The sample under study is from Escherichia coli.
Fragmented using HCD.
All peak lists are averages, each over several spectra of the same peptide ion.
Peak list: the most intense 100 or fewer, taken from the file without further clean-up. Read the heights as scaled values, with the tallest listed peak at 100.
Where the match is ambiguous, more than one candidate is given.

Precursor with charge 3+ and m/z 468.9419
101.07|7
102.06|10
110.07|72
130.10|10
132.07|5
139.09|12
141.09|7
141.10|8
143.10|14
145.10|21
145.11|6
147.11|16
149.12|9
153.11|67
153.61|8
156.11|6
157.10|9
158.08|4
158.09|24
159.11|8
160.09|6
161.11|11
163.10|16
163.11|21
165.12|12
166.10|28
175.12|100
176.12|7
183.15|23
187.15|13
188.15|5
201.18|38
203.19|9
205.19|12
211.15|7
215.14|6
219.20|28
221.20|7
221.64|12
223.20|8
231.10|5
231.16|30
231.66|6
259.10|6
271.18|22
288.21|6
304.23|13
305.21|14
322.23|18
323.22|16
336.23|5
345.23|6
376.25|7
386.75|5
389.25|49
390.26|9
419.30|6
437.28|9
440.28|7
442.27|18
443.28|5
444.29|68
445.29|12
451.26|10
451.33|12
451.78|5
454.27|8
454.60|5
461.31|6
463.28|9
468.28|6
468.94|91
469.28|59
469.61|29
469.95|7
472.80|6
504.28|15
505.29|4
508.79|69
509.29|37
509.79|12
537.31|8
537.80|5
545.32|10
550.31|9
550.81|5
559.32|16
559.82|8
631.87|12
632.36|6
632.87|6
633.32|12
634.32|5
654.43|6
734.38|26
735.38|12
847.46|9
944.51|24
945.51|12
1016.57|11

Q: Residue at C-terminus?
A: R, arginine.

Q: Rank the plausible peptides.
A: [iTRAQ8plex]-RPLTEDTLR
How sure: 0.99

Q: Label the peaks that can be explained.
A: {"175.12": "y1", "288.21": "y2", "389.25": "y3", "504.28": "y4", "633.32": "y5", "734.38": "y6", "847.46": "y7", "944.51": "y8", "461.31": "b1", "231.16": "b1(2+)", "336.23": "b3(2+)", "386.75": "b4(2+)", "1016.57": "b6", "508.79": "b6(2+)", "559.32": "b7(2+)", "158.09": "y1-NH3", "271.18": "y2-NH3", "654.43": "b3-NH3", "442.27": "b5-H2O(2+)", "550.31": "b7-H2O(2+)", "468.94": "parent(3+)", "102.06": "imm(E)", "305.21": "tag ion", "176.12": "y1 M+1", "231.66": "b1(2+) M+1", "390.26": "y3 M+1", "469.28": "parent(3+) M+1", "469.61": "parent(3+) M+2", "469.95": "parent(3+) M+3", "505.29": "y4 M+1", "509.29": "b6(2+) M+1", "509.79": "b6(2+) M+2", "550.81": "b7-H2O(2+) M+1", "559.82": "b7(2+) M+1", "634.32": "y5 M+1", "735.38": "y6 M+1", "945.51": "y8 M+1"}

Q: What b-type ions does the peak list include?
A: b1, b3, b4, b6 and b7.

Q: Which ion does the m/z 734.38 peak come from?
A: The signal at m/z 734.38 corresponds to y6, namely the last 6 residues (TEDTLR), charge 1+.

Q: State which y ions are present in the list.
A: y1, y2, y3, y4, y5, y6, y7 and y8.

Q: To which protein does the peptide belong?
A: Putative glutamate--cysteine ligase 2 (ybdK, P77213), residues 305 to 313.